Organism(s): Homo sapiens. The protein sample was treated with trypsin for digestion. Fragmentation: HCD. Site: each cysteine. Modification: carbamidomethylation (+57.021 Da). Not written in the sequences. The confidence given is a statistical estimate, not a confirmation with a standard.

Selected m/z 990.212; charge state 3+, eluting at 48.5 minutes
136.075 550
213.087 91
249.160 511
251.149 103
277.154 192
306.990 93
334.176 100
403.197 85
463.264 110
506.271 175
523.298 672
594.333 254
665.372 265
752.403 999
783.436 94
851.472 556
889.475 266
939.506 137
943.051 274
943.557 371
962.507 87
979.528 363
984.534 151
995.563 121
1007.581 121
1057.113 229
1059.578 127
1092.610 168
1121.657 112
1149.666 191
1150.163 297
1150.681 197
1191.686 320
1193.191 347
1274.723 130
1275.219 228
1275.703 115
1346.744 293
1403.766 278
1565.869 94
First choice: YLGSYSGKVELRVLPDVLQVSAAPPGPR
Confidence in the match: confident
PTMs: none; Elemental formula: C135H218N36O39; Bond coverage: 17 of 27; Protein match: Immunoglobulin superfamily member 8 (IGSF8, Q969P0); Location: 136-163
Fragment assignments: 136.075 Y immonium, 213.087 PD internal, 249.160 a2, 277.154 b2, 334.176 b3, 403.197 b4-H2O, 506.271 y5-NH3, 523.298 y5, 594.333 y6, 665.372 y7, 752.403 y8, 783.436 b14++, 851.472 y9, 889.475 b16++, 943.051 y18++, 943.557 y18++ iso1, 962.507 y10-NH3, 979.528 y10, 984.534 precursor-NH3+++, 995.563 b18++, 1007.581 y19++, 1057.113 y20++, 1059.578 b19++, 1092.610 y11, 1149.666 y22++, 1150.163 y22++ iso1, 1191.686 y12, 1193.191 y23++, 1274.723 y24++, 1275.219 y24++ iso1, 1346.744 y26++, 1403.766 y14, 1565.869 b14